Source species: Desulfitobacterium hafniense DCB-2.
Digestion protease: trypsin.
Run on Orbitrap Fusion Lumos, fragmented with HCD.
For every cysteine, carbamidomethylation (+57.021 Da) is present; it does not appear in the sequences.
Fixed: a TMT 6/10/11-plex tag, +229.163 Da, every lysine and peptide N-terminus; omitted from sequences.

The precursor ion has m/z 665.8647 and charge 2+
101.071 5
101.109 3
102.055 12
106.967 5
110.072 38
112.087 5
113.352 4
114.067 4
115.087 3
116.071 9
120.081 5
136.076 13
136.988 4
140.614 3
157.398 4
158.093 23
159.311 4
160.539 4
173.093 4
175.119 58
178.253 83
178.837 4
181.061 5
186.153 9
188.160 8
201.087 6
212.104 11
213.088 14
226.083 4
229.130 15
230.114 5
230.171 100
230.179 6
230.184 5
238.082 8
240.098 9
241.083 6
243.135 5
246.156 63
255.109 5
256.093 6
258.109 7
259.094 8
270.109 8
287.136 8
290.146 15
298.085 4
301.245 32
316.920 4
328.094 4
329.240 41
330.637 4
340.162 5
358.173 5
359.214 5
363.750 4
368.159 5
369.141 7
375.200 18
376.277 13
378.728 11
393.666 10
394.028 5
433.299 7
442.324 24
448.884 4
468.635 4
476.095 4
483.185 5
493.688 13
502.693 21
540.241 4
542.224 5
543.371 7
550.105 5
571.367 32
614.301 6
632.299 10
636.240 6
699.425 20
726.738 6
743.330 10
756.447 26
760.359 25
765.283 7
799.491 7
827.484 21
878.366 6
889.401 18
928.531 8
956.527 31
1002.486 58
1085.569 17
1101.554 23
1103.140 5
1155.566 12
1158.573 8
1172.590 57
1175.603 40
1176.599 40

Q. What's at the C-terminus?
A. R, that is, arginine.

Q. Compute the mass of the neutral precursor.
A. Taking the proton mass 1.00728 off the m/z and then multiplying by 2 gives 1329.715 Da.

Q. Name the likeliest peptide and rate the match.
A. VLEQGAEQ[Deamidated]AR 99%

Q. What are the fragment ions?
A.
101.07 → immonium Q
102.06 → immonium E
112.09 → immonium R-NH3
158.09 → y1-NH3
175.12 → y1
229.13 → y2-NH3
230.17 → tag ion
240.10 → int(GAE-H2O)
246.16 → y2
258.11 → int(GAE)
301.25 → a1
329.24 → b1
358.17 → y3-NH3
375.20 → y3
442.32 → b2
543.37 → a3
571.37 → b3
632.30 → y6
699.43 → b4
743.33 → y7-NH3
756.45 → b5
760.36 → y7
799.49 → a6
827.48 → b6
889.40 → y8
928.53 → a7
956.53 → b7
1002.49 → y9
1085.57 → b8

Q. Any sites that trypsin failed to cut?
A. No site was missed.

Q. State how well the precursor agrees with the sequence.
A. That is an error of +4.3 ppm, since the calculated m/z is 665.8618.

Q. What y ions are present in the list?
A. y1, y2, y3, y6, y7, y8 and y9.

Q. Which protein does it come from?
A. Tryptophan--tRNA ligase (Dhaf_3426, B8FPL2), residues 300 to 309.